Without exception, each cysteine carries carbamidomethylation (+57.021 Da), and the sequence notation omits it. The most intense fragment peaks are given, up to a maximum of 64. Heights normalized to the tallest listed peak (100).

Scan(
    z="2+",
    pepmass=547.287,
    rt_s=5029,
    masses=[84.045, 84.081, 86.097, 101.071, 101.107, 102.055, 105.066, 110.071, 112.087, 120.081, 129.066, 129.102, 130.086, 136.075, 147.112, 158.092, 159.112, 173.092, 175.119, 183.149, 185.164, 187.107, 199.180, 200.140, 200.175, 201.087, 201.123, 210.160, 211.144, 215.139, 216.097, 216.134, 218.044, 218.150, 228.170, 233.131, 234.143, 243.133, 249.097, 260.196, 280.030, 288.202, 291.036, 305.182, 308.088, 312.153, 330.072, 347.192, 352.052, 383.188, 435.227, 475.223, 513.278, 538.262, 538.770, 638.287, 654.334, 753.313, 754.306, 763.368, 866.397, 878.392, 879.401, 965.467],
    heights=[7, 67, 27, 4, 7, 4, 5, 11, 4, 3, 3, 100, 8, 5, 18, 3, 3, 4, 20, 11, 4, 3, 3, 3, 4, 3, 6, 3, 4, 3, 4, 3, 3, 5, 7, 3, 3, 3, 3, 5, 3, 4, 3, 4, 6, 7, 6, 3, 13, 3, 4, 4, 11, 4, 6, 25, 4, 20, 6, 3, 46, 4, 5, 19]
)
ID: KVIDYNGER (prob. 0.99)
Calculated mass: 1092.5564 Da
Bonds covered: 6 of 8
From protein: Protein disulfide-isomerase (p4hb, A0A0R4IPV5)
Residues: 451-459
Species: Danio rerio
Observed mass: 1092.559 Da
Peak annotations: 84.081: Imm-K-17, 866.397: y7, 86.097: Imm-L/I, 638.287: y5, 753.313: y6, 175.119: y1, 965.467: y8, 228.170: b2, 84.045: Imm-E-18, 101.107: a1, 538.770: precursor-17(2+), 136.075: Imm-Y, 211.144: b2-17, 112.087: Imm-R-17, 102.055: Imm-E, 200.175: a2, 475.223: y4, 158.092: y1-17, 210.160: b2-18

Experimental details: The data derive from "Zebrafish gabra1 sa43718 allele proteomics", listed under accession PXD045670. The biological source of the sample is Danio rerio. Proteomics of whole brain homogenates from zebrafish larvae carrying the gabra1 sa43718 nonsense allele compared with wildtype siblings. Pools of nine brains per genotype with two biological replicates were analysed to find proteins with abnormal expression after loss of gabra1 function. Sample details: material: whole brain homogenate. The peptides result from digestion with trypsin. Instrument: Q Exactive.